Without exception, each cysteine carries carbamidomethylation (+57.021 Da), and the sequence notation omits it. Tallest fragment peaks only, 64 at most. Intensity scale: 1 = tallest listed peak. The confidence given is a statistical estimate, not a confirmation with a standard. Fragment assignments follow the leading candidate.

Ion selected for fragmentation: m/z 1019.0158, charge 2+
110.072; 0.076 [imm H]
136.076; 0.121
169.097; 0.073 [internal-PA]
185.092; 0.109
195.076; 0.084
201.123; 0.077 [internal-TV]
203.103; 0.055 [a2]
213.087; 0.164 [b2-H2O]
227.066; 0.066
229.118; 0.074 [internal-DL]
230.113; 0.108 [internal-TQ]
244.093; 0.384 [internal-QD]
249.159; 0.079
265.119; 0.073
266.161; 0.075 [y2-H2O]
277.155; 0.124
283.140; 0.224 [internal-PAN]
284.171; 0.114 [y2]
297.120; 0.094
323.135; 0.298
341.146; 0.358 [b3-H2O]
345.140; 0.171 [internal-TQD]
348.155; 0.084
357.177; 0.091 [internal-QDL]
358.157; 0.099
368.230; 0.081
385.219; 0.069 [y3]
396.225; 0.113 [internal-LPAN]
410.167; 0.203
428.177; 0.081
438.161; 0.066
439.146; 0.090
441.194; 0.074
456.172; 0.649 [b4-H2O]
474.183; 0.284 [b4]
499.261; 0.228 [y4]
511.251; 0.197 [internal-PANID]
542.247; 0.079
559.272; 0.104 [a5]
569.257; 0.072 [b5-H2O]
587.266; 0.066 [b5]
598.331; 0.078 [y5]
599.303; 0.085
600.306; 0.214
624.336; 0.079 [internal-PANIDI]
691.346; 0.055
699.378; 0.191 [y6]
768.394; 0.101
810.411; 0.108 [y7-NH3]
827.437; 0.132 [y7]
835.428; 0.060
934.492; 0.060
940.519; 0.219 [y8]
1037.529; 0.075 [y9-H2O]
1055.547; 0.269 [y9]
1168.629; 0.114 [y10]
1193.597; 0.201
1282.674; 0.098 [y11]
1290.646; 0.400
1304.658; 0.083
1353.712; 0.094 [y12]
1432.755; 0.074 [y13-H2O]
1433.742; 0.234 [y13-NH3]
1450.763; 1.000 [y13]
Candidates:
1) ETQDLPANIDIQTVNTHK: 0.99
Modified residues: none | Formula: C86H141N25O32 | Backbone bonds with an ion: 13 of 17 | Observed mass: 2036.017 Da

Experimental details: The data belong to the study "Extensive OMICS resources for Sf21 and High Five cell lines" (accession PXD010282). Organisms in this study: Spodoptera frugiperda and Trichoplusia ni. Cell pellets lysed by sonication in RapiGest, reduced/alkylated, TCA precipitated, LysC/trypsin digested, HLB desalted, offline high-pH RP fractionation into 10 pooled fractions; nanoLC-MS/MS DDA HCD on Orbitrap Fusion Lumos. Experimental condition: strain: Sf21; material: cells; extract: tryptic peptides, high pH reversed-phase prefractionated; method: MaxQuant Andromeda peak list, HCD FTMS. Enzymatic digestion was performed using trypsin. The peak lists were processed by MaxQuant, which moves fragments of known charge to their 1+ m/z.